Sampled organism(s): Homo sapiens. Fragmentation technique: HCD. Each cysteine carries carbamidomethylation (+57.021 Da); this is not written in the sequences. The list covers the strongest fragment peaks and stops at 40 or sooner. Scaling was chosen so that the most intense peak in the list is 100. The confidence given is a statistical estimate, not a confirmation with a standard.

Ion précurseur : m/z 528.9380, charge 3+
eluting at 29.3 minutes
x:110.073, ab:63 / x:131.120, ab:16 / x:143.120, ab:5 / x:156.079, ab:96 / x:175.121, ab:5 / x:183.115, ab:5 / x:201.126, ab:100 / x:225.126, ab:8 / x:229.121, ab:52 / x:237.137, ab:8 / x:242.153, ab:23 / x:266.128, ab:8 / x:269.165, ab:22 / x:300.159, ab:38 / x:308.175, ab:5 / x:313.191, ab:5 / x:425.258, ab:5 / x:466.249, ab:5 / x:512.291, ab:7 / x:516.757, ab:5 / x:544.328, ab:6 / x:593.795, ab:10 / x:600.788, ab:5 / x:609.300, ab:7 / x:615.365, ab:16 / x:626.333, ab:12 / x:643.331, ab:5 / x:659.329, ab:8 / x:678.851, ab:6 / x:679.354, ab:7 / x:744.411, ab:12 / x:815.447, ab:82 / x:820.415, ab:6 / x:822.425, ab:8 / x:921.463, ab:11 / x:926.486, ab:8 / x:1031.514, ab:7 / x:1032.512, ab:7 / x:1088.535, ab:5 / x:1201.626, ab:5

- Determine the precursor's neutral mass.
  Subtract 1.00728 from the m/z and multiply the result by 3: 1583.792 Da.

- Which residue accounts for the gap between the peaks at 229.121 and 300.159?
  The difference is 71.038, which corresponds to alanine (A), residue mass 71.037.

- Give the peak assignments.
  156.079 y_1
269.165 y_2
425.258 y_4
512.291 y_5
626.333 y_6
820.415 y_8
921.463 y_9
593.795 y_11^2
643.331 y_12^2
678.851 y_13^2
229.121 b_2
300.159 b_3
822.425 b_8
609.300 y_6-NH3
1031.514 y_10-H2O
516.757 y_10-NH3^2
201.126 a_2
237.137 int VH
266.128 int HQ
308.175 int AVH
466.249 int VHQT
110.073 H immonium
679.354 y_13^2 isotope
1032.512 y_10-H2O isotope

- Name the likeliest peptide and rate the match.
  DLAVHQTGHNSGVIH (near certain)